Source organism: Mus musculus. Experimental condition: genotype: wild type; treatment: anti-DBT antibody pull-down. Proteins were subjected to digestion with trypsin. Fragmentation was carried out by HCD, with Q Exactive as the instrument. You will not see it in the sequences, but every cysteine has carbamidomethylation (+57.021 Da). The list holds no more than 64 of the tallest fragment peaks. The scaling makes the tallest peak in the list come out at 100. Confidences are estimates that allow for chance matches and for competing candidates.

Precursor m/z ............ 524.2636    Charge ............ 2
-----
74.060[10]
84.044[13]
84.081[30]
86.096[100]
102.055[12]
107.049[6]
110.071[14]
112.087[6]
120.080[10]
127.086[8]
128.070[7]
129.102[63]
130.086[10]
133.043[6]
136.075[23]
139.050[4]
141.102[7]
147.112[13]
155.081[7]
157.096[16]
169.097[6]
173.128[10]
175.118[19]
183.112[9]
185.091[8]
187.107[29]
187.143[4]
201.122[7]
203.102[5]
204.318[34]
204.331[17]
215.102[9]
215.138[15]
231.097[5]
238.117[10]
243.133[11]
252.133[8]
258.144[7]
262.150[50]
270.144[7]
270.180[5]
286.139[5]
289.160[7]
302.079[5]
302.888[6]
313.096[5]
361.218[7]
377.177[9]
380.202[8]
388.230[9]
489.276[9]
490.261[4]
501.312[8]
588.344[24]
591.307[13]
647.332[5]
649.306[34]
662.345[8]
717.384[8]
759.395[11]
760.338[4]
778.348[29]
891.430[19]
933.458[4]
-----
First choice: GVLECQVSR (high, 99%)
Mods: only the fixed ones
Elemental formula: C42H74N14O15S
Precursor mass error: -5.0 ppm
Share of listed intensity explained: 51%
Bonds covered: 7 of 8
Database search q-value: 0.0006
Protein match: Obscurin (Obscn, A2AAJ9)
Protein's organism: Mus musculus
Stretches of unproven order: G1-V2
Annotated peaks: 84.04 is immonium E-H2O, 86.10 is immonium L/I, 102.06 is immonium E, 112.09 is immonium R-NH3, 129.10 is a2, 133.04 is immonium C(cam), 157.10 is b2, 169.10 is internal-VS-H2O, 175.12 is y1, 187.11 is internal-VS, 215.14 is internal-LE-CO, 243.13 is internal-LE, 262.15 is y2, 270.18 is b3, 361.22 is y3, 489.28 is y4, 649.31 is y5, 760.34 is y6-H2O, 778.35 is y6, 891.43 is y7